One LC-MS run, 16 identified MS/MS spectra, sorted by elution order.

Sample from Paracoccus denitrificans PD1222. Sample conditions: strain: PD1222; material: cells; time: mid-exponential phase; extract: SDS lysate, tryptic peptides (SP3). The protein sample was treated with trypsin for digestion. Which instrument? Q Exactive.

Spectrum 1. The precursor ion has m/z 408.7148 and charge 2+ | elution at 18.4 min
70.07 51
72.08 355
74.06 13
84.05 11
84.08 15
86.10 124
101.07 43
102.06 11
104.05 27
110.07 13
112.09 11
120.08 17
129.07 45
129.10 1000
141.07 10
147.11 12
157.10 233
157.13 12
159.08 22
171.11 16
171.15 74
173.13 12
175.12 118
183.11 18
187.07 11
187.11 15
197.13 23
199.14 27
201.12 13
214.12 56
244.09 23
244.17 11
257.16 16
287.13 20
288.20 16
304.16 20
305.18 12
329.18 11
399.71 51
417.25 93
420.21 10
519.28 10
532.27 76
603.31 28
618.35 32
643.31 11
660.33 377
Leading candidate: GVGADIER, 99%
Chemical formula: C33H57N11O13
Fragment assignments: imm(V) 72.08, imm(E-H2O) 84.05, imm(L/I) 86.10, int GA-CO 101.07, imm(E) 102.06, imm(R-NH3) 112.09, int GA 129.07, a2 129.10, b2 157.10, int AD-CO 159.08, y1 175.12, int AD 187.07, b3 214.12, int GAD 244.09, y2-NH3 287.13, y2 304.16, prec-H2O++ 399.71, y3 417.25, y4 532.27, y5 603.31, y6-NH3 643.31, y6 660.33

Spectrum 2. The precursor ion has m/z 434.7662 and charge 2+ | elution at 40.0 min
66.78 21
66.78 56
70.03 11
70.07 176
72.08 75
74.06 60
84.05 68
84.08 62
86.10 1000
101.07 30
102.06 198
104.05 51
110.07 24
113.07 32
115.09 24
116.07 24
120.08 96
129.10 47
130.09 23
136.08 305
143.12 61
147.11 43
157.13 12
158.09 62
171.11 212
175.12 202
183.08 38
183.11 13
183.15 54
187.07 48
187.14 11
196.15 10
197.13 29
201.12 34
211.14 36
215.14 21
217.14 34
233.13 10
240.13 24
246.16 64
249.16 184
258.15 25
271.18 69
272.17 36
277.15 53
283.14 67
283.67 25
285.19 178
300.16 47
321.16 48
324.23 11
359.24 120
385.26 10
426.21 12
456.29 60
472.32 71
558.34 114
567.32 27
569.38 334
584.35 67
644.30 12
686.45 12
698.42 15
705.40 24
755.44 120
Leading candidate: LGEPIIAR, 99%
Chemical formula: C39H69N11O11
Fragment assignments: imm(P) 70.07, imm(E-H2O) 84.05, imm(L/I) 86.10, imm(E) 102.06, a2 143.12, y1-NH3 158.09, b2 171.11, y1 175.12, int PI-CO 183.15, int GE 187.07, int PI 211.14, y2 246.16, y5++ 285.19, b3 300.16, int PII 324.23, y3 359.24, y4 472.32, y5 569.38, y6 698.42, y7 755.44

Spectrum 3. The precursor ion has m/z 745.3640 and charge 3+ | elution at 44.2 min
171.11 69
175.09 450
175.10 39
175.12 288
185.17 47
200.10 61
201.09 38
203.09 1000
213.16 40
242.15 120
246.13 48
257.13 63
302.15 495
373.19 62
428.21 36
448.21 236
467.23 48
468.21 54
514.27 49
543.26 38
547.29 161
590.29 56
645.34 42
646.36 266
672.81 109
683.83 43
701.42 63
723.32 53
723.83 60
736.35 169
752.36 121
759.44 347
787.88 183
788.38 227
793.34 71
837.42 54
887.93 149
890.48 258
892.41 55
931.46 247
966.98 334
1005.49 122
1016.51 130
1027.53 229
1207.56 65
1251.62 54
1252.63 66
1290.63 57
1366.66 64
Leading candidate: MAVASTVAHDSHHMIVVGTDR, 99%
Chemical formula: C93H152N30O30S2
Fragment assignments: int AV 171.11, a2 175.09, y1 175.12, int IV-CO 185.17, b2 203.09, int IV 213.16, int AVA 242.15, b3 302.15, b4 373.19, y4 448.21, y9++ 514.27, b6-H2O 543.26, y5 547.29, y6 646.36, b13++ 672.81, y12++ 683.83, y13++ 752.36, y7 759.44, y14++ 787.88, y14++ M+1 788.38, y15++ 837.42, y16++ 887.93, y8 890.48, y17++ 931.46, y18++ 966.98, y19++ 1016.51, y9 1027.53, b12 1207.56, y11 1251.62, y12 1366.66

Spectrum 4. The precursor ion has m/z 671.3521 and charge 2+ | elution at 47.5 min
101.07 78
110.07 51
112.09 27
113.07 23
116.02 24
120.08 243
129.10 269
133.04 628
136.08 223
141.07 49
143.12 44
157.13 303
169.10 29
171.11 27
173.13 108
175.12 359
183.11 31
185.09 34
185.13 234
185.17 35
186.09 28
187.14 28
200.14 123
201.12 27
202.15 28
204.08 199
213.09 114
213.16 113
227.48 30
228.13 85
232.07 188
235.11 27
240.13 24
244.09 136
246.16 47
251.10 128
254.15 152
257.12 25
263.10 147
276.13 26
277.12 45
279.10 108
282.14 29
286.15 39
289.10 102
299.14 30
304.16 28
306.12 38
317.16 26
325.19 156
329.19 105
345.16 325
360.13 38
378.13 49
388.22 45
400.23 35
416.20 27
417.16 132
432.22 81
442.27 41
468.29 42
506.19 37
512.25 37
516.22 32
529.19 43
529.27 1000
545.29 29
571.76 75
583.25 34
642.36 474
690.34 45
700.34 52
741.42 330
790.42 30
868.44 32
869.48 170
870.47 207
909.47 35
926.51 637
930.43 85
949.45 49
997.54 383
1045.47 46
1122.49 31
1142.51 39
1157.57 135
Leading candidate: ALC[Carbamidomethyl]AGQVLPGAER, 99%
Chemical formula: C56H96N18O18S
Fragment assignments: imm(Q) 101.07, imm(R-NH3) 112.09, imm(C(cam)) 133.04, a2 157.13, y1 175.12, b2 185.13, int VL-CO 185.17, int GQ 186.09, int QV-CO 200.14, int C[Carbamidomethyl]A-CO 204.08, int VL 213.16, int QV 228.13, int C[Carbamidomethyl]A 232.07, int AGQ 257.12, y2-H2O 286.15, int C[Carbamidomethyl]AG 289.10, y2 304.16, a3 317.16, b3 345.16, b4 416.20, int C[Carbamidomethyl]AGQ 417.16, y4 432.22, y5-NH3 512.25, y5 529.27, y6 642.36, b7 700.34, y7 741.42, y8 869.48, y9-NH3 909.47, y9 926.51, y10 997.54, y11 1157.57

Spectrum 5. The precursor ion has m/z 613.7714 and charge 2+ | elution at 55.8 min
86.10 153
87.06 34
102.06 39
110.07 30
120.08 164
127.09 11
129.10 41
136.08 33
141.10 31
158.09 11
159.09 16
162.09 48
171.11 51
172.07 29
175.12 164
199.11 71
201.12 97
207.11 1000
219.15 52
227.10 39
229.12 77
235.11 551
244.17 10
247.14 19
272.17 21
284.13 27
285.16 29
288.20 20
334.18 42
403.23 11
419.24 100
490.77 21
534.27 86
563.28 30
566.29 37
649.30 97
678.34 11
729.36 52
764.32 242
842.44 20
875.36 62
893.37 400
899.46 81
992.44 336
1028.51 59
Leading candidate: SFVEDDDMLR, 99%
Chemical formula: C51H79N13O20S
Fragment assignments: imm(L/I) 86.10, imm(E) 102.06, imm(F) 120.08, y1-NH3 158.09, y1 175.12, int VE-CO 201.12, a2 207.11, int FV-CO 219.15, int VE 229.12, b2 235.11, int FV 247.14, y2 288.20, b3 334.18, y3 419.24, y4 534.27, y5 649.30, y6 764.32, y7-H2O 875.36, y7 893.37, y8 992.44

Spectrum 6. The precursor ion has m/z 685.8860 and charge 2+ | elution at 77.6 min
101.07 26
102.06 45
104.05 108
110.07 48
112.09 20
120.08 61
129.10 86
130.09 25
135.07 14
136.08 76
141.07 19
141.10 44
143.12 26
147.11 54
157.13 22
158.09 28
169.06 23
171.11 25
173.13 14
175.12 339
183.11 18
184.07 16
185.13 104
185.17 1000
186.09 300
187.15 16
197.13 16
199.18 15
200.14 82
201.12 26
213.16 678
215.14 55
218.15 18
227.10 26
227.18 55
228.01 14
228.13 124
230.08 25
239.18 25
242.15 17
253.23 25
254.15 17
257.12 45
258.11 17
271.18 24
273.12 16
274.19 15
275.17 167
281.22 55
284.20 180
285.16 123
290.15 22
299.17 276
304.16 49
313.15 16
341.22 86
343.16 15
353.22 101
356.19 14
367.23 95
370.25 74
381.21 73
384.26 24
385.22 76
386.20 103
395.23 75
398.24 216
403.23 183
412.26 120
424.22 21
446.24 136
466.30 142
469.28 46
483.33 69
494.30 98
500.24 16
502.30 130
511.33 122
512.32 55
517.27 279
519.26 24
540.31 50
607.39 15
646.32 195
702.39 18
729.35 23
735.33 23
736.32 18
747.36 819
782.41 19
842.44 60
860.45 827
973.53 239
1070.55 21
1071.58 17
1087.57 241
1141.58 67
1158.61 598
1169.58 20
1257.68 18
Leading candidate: LVANLLTEAGVDR, 99%
Chemical formula: C59H103N17O20
Fragment assignments: imm(E) 102.06, imm(R-NH3) 112.09, int VA-CO 143.12, y1-NH3 158.09, int VA 171.11, y1 175.12, a2 185.17, int AN 186.09, int LT-CO 187.15, int LT-H2O 197.13, int LL-CO 199.18, int NL-CO 200.14, b2 213.16, int LT 215.14, int LL 227.18, int NL 228.13, int EAG 258.11, y2-NH3 273.12, b3 284.20, int VAN 285.16, y2 290.15, int ANL 299.17, int NLL 341.22, int AGVD 343.16, a4 370.25, b4-NH3 381.21, b4 398.24, int ANLL 412.26, y4 446.24, a5 483.33, b5-NH3 494.30, y5-NH3 500.24, b5 511.33, y5 517.27, b6-NH3 607.39, y6 646.32, y7-H2O 729.35, y7 747.36, y8-H2O 842.44, y8 860.45, y9 973.53, y10-NH3 1070.55, y10 1087.57, y11-NH3 1141.58, y11 1158.61, y12 1257.68

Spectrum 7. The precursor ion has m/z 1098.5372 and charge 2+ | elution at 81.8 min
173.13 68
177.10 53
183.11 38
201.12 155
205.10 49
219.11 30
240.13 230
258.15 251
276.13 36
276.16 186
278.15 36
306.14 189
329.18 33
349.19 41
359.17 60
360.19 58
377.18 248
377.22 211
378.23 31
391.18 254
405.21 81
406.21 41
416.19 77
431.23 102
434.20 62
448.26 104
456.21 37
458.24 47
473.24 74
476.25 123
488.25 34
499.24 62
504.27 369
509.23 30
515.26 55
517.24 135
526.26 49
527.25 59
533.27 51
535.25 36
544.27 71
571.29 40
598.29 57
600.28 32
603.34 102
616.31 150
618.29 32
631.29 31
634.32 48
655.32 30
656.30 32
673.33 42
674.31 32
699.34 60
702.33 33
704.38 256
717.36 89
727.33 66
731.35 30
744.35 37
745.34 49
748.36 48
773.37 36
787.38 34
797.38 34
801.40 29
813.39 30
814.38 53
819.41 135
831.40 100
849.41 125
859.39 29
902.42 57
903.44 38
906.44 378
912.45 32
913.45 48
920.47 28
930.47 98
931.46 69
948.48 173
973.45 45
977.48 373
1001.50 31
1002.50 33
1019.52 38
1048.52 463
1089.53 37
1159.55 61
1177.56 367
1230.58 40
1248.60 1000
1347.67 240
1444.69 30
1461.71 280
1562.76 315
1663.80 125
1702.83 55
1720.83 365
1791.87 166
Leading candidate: VTGFAGTTNVAEAASDTVLDEK, 99%
Chemical formula: C93H150N24O37
Fragment assignments: a2 173.13, int GF-CO 177.10, b2-H2O 183.11, b2 201.12, int GF 205.10, int FA 219.11, b3-H2O 240.13, b3 258.15, int GFA 276.13, y2 276.16, int TGF 306.14, int TGFA 377.18, a4 377.22, y3 391.18, b4 405.21, a5 448.26, b5-H2O 458.24, b5 476.25, y4 504.27, b6-H2O 515.26, b6 533.27, y5 603.34, b7-H2O 616.31, b7 634.32, y6 704.38, b8-H2O 717.36, y15-NH3++ 773.37, y7-H2O 801.40, y7 819.41, b9-H2O 831.40, b9 849.41, y8 906.44, b10-H2O 930.47, b10-NH3 931.46, b10 948.48, y9 977.48, b11-H2O 1001.50, b11-NH3 1002.50, b11 1019.52, y10 1048.52, prec-H2O++ 1089.53, y11-H2O 1159.55, y11 1177.56, y12-H2O 1230.58, y12 1248.60, y13 1347.67, y14-NH3 1444.69, y14 1461.71, y15 1562.76, y16 1663.80, y17-H2O 1702.83, y17 1720.83, y18 1791.87

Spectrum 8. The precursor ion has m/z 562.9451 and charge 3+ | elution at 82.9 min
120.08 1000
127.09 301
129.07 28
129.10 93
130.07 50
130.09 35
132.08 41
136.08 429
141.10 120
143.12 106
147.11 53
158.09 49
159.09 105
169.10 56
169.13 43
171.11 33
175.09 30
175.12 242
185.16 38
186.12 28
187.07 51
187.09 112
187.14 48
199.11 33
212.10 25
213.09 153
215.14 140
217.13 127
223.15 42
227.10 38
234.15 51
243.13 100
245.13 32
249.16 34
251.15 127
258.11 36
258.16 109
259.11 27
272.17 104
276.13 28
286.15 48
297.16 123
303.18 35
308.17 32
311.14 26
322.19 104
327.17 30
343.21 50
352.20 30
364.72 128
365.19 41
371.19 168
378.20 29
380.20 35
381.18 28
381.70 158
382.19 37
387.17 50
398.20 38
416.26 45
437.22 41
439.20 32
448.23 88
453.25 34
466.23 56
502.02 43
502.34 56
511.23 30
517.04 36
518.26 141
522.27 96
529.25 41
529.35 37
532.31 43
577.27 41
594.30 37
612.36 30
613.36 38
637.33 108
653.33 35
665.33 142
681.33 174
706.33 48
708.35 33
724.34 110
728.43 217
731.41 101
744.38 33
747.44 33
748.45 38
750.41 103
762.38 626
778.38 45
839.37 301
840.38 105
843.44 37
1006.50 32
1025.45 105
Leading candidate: LEQFYPFPAQTMSK, 99%
Chemical formula: C79H115N17O22S
Fragment assignments: imm(F) 120.08, y1-H2O 129.10, y1-NH3 130.09, imm(Y) 136.08, int PA-CO 141.10, y1 147.11, int PA 169.10, a2 215.14, int PF-CO 217.13, y2 234.15, b2 243.13, int PF 245.13, int EQ 258.11, int QF 276.13, int PAQ 297.16, y3 365.19, b3 371.19, y7++ 381.70, int PAQT 398.20, int QFY 439.20, y4 466.23, b4 518.26, int PAQTM 529.25, y5-NH3 577.27, y5 594.30, a5 653.33, y6 665.33, b5 681.33, y7-H2O 744.38, y7 762.38, b6 778.38, y9 1006.50

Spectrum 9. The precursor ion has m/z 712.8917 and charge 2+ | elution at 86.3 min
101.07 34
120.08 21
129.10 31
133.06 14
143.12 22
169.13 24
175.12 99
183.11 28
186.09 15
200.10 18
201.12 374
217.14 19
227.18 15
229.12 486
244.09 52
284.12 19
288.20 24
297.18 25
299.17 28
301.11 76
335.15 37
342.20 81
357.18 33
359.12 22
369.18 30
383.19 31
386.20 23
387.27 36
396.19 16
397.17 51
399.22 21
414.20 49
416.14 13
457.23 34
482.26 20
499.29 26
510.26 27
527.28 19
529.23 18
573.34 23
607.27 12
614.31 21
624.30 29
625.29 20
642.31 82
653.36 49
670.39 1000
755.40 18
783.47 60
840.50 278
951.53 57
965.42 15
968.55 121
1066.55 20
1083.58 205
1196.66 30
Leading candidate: DLLDQGIPGEVIR, 99%
Chemical formula: C62H105N17O21
Fragment assignments: imm(Q) 101.07, y1 175.12, int QG 186.09, a2 201.12, int LL 227.18, b2 229.12, int DQ 244.09, int PGE 284.12, y2 288.20, int QGI 299.17, int DQG 301.11, b3 342.20, int LDQ 357.18, int PGEV 383.19, y3 387.27, int GEVI 399.22, int LDQG 414.20, b4 457.23, y4-NH3 499.29, y5 573.34, a6 614.31, b6-H2O 624.30, b6 642.31, y6-NH3 653.36, y6 670.39, b7 755.40, y7 783.47, y8 840.50, y9-NH3 951.53, y9 968.55, y10-NH3 1066.55, y10 1083.58, y11 1196.66

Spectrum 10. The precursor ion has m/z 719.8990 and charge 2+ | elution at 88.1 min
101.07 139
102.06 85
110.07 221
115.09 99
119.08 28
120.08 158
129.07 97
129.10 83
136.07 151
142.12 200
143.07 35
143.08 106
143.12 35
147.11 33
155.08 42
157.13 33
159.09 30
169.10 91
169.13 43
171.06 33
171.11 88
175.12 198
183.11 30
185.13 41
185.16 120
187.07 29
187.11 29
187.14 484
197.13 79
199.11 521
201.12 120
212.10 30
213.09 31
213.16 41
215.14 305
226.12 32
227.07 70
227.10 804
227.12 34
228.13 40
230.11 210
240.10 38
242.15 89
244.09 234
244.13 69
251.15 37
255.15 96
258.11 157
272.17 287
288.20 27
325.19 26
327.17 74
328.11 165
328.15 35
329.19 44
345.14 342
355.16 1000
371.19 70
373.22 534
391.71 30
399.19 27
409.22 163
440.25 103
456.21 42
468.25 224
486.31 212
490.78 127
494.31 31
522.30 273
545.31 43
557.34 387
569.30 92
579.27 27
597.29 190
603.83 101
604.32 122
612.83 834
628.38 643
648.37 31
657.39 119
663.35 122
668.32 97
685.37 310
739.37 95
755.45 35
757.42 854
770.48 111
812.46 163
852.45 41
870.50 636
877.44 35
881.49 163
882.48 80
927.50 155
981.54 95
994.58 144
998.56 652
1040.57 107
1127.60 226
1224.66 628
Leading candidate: ITPEQLEAAITPR, 99%
Chemical formula: C63H107N17O21
Fragment assignments: imm(Q) 101.07, imm(E) 102.06, int AA-CO 115.09, int AA 143.08, int AI-CO 157.13, int TP-CO 171.11, y1 175.12, int AI 185.13, a2 187.14, b2-H2O 197.13, int TP 199.11, b2 215.14, int PE 227.10, int EQ-CO 230.11, int EQ-H2O 240.10, int QL 242.15, y2-NH3 255.15, int EQ 258.11, y2 272.17, int TPE 328.15, int PEQ 355.16, int EQL 371.19, y3 373.22, int TPEQ 456.21, int PEQL 468.25, y4 486.31, y9-H2O++ 490.78, y5 557.34, b5 569.30, int PEQLE 597.29, y11-H2O++ 603.83, y11-NH3++ 604.32, y11++ 612.83, y6 628.38, y12++ 663.35, int PEQLEA 668.32, y7 757.42, y8 870.50, y9-NH3 981.54, y9 998.56, y10 1127.60, y11 1224.66

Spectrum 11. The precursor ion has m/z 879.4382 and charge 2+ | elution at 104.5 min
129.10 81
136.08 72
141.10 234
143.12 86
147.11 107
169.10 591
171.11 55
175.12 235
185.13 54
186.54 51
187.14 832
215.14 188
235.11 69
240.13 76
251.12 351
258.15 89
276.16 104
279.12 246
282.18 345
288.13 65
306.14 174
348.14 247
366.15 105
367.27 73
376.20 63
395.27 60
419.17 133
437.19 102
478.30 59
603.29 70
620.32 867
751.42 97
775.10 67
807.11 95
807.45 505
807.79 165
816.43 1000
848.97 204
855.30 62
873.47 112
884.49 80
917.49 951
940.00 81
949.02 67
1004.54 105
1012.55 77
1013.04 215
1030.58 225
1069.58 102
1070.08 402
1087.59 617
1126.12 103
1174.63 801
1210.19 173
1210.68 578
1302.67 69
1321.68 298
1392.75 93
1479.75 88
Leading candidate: MFSAFSGITPVPFSNR, 99%
Chemical formula: C81H120N20O22S
Fragment assignments: int GI-CO 143.12, int GI 171.11, y1 175.12, int IT-CO 187.14, int IT 215.14, int FS 235.11, int SGI-H2O 240.13, a2 251.12, int SGI 258.15, b2 279.12, int FSA-H2O 288.13, int FSA 306.14, b3-H2O 348.14, b3 366.15, y3 376.20, b4-H2O 419.17, b4 437.19, y5-NH3 603.29, y5 620.32, y7 816.43, y8 917.49, y9-H2O 1012.55, y9 1030.58, y10-H2O 1069.58, y10 1087.59, y11 1174.63, y12 1321.68, y13 1392.75, y14 1479.75

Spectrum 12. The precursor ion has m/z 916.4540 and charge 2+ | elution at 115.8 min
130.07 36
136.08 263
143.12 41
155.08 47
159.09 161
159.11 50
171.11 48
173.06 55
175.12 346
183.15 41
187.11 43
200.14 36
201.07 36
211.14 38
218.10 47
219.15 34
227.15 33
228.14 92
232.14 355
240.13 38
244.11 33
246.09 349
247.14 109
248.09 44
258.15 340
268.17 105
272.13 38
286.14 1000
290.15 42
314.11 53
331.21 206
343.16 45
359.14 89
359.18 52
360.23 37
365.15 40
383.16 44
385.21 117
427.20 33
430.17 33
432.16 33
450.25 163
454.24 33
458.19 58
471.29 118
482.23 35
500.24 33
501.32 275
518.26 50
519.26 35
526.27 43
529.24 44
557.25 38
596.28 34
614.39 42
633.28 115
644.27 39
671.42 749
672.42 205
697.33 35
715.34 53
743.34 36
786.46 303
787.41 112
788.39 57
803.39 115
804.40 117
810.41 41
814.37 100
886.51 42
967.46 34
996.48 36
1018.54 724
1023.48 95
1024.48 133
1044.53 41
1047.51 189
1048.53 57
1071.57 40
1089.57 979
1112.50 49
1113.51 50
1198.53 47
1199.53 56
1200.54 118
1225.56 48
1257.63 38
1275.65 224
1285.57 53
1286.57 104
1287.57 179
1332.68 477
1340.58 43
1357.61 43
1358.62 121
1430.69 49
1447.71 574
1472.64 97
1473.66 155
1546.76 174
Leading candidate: DGIVDGWATMDGLGLVGR, 99%
Chemical formula: C79H126N22O26S
Fragment assignments: int GI-CO 143.12, imm(W) 159.09, int GI 171.11, b2 173.06, y1 175.12, int GLG 228.14, y2 232.14, int GW 244.11, a3 258.15, int VDG 272.13, b3 286.14, y3 331.21, int DGLG 343.16, int DGW 359.14, b4 385.21, y9-H2O++ 450.25, b5-H2O 482.23, b5 500.24, y5 501.32, y6 614.39, y7 671.42, a7 715.34, b7 743.34, b8 814.37, y10 1018.54, y11-H2O 1071.57, y11 1089.57, y12-H2O 1257.63, y12 1275.65, y13 1332.68, y14 1447.71, y15 1546.76

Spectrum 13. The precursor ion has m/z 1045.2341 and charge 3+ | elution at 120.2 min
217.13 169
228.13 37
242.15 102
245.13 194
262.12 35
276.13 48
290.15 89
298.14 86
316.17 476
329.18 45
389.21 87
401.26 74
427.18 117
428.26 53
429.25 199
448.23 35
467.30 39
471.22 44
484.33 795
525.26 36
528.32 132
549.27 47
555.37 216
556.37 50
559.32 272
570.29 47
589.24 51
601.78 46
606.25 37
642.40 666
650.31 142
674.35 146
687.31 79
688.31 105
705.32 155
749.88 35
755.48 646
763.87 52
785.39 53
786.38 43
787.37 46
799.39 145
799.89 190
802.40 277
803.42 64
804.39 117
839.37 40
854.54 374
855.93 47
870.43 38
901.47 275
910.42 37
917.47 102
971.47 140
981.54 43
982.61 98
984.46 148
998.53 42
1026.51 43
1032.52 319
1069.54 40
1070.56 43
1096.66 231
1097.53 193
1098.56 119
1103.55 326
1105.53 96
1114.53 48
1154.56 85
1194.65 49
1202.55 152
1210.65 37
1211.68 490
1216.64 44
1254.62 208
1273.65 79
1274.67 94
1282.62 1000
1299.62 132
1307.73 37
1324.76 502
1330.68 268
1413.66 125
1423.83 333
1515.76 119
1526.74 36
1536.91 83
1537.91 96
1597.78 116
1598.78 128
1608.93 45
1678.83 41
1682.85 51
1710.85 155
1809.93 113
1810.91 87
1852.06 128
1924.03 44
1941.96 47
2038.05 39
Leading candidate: RFGAYTSSNIGQPFAIVLDNQVISAPVIR, 99%
Chemical formula: C142H225N39O41
Fragment assignments: int PF-CO 217.13, int NI 228.13, int PF 245.13, int FGA 276.13, int PFA 316.17, int PFAI 429.25, y4-NH3 467.30, int LDNQ 471.22, y4 484.33, int PFAIV 528.32, b10++ 549.27, y6 642.40, y7 755.48, b14++ 763.87, b15++ 799.39, b15++ M+1 799.89, y8 854.54, b16++ 855.93, y9 982.61, b9 984.46, a10 1069.54, y10 1096.66, b10 1097.53, b11 1154.56, y11-NH3 1194.65, y11 1211.68, a12 1254.62, b12 1282.62, y12-NH3 1307.73, y12 1324.76, y13 1423.83, b14 1526.74, y14 1536.91, y14 M+1 1537.91, b15 1597.78, b15 M+1 1598.78, b16 1710.85, b17 1809.93, y17 1852.06, b19 2038.05
Further peaks fit a co-eluting peptide: NFDGTAVVIFQPAEEGGAGGLAMVQDGLVDR, 3+, precursor 1045.18. Ions: b2 262.12, y2 290.15, y3 389.21, y5 559.32, y6 674.35, b7 705.32, y7 802.40, b8 804.39, y8 901.47, b9 917.47, y9 1032.52, y10 1103.55, y11 1216.64, y12 1273.65, y13 1330.68, y16 1515.76

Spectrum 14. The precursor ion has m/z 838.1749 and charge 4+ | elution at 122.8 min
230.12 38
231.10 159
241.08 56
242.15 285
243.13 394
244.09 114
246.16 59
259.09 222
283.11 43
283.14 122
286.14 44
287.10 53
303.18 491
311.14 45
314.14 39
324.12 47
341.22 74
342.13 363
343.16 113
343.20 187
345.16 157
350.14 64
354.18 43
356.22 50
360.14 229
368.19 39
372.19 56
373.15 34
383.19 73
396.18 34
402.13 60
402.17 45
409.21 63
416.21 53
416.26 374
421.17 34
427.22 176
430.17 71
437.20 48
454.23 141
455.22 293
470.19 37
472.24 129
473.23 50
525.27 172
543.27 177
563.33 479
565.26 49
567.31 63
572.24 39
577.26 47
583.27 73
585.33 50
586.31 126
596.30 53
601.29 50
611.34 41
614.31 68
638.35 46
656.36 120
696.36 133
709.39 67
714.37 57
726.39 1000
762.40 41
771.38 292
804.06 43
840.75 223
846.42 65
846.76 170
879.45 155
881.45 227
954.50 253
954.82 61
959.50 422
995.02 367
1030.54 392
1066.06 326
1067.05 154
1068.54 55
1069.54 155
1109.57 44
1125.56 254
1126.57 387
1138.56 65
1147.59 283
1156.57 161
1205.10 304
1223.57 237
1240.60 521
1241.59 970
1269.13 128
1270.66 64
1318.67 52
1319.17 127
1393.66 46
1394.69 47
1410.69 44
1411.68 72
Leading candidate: EETLQIVQDYAAAGVHEIVALRGDAPQGQDR, 98%
Chemical formula: C143H229N43O50
Fragment assignments: a2 231.10, b2-H2O 241.08, int GDA 244.09, b2 259.09, int PQG 283.14, int QIV 341.22, b3-H2O 342.13, int VQD 343.16, int TLQ 343.20, int DYA 350.14, int APQG 354.18, b3 360.14, int DYAA 421.17, b4-H2O 455.22, int ETLQ 472.24, b4 473.23, b5-H2O 583.27, b5 601.29, b6-H2O 696.36, b6 714.37, y7 771.38, y24+++ 846.42, y24+++ M+1 846.76, y25+++ 879.45, y16++ 881.45, y18++ 959.50, y19++ 995.02, y20++ 1030.54, y21++ 1066.06, b20++ 1069.54, y22++ 1147.59, y23++ 1205.10, y24++ 1269.13, y25++ 1318.67, y25++ M+1 1319.17

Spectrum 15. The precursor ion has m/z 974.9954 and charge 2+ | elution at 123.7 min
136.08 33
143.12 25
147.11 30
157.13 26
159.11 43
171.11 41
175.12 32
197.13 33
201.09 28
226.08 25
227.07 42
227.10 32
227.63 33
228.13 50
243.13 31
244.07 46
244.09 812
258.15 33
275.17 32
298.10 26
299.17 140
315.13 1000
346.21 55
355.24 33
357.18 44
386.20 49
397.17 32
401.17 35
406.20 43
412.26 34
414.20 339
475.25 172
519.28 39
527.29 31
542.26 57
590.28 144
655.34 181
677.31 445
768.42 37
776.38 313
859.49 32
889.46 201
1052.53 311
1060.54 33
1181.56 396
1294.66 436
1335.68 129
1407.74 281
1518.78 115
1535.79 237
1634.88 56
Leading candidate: DQAVQLLEYLVSDEAQK, 99%
Chemical formula: C85H137N21O31
Fragment assignments: imm(Y) 136.08, int AV-CO 143.12, y1 147.11, int AV 171.11, int EA 201.09, b2-H2O 226.08, b2-NH3 227.07, int VQ 228.13, int LE 243.13, b2 244.09, y2-NH3 258.15, y2 275.17, b3-NH3 298.10, int QAV 299.17, b3 315.13, y3 346.21, int QLL 355.24, a4 386.20, b4-NH3 397.17, int LEY 406.20, int AVQL 412.26, b4 414.20, y4 475.25, int LLEY 519.28, b5 542.26, y5 590.28, b6 655.34, y6 677.31, b7 768.42, y7 776.38, y8 889.46, y9 1052.53, b9 1060.54, y10 1181.56, y11 1294.66, y12 1407.74, y13-NH3 1518.78, y13 1535.79, y14 1634.88

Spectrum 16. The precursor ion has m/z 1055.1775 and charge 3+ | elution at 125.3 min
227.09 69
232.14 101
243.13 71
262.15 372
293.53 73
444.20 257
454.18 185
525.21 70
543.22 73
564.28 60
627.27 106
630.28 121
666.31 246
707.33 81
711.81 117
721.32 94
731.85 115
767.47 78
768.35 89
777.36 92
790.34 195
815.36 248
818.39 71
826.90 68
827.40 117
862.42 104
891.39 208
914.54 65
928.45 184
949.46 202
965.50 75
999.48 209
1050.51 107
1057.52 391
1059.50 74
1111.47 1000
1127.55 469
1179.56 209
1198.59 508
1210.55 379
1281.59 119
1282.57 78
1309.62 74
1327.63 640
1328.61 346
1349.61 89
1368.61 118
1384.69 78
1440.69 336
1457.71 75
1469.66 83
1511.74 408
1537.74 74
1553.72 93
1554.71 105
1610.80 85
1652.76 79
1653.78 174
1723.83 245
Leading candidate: KGDFTSAELTETC[Carbamidomethyl]LVAIEAAGALNAWC[Carbamidomethyl]HK, 99%
Chemical formula: C137H215N37O45S2
Fragment assignments: int EL 243.13, y3 444.20, y10++ 564.28, y4 630.28, b7 707.33, b13-H2O++ 711.81, b14-H2O++ 768.35, b14++ 777.36, y6 815.36, b15-NH3++ 818.39, b15++ 826.90, b15++ M+1 827.40, b16++ 862.42, y7 928.45, b9 949.46, y8 999.48, b10 1050.51, y19++ 1057.52, y10 1127.55, b11 1179.56, y11 1198.59, y12-H2O 1309.62, y12 1327.63, y13 1440.69, y14 1511.74, b14 1553.72, b14 M+1 1554.71, y15 1610.80, b15 1652.76, b16 1723.83